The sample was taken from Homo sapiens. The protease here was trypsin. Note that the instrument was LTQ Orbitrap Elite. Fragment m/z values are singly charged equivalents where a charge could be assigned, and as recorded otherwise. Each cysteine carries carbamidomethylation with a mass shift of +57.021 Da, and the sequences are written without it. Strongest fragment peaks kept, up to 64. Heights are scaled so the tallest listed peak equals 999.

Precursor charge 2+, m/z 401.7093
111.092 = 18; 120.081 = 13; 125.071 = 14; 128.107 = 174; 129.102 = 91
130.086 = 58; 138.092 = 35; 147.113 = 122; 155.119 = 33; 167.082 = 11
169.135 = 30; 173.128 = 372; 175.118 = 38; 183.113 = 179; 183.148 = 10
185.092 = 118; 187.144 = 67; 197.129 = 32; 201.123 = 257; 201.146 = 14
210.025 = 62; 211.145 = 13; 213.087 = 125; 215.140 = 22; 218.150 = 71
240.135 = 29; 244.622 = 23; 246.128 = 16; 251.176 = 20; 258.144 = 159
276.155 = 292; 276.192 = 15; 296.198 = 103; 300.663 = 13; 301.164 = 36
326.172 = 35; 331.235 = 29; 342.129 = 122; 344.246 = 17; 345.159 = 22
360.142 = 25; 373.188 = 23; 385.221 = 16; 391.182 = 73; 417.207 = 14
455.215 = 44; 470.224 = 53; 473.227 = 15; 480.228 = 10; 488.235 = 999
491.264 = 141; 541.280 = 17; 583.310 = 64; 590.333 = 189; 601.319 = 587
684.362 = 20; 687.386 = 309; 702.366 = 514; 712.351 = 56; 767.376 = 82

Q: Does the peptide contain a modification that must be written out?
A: The answer is no.

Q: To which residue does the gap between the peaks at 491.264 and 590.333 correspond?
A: A difference of 99.069 is observed; it matches valine (V), residue mass 99.068.

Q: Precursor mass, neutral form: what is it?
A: Taking the proton mass 1.00728 off the m/z and then multiplying by 2 gives 801.404 Da.

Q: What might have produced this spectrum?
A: {"DPVCLAK": 0.99}

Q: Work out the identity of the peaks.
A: 129.102 -> y1-H2O, 130.086 -> y1-NH3, 147.113 -> y1, 185.092 -> a2, 201.123 -> y2-NH3, 213.087 -> b2, 218.150 -> y2, 331.235 -> y3, 345.159 -> int. CLA, 373.188 -> int. VCL, 491.264 -> y4, 541.280 -> int. PVCLA, 590.333 -> y5, 687.386 -> y6

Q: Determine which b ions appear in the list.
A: b2.

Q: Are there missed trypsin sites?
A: The peptide contains none.

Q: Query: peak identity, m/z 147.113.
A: The signal at m/z 147.113 corresponds to y1, namely the last residue (K), charge 1+.

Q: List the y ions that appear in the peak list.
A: y1, y2, y3, y4, y5 and y6.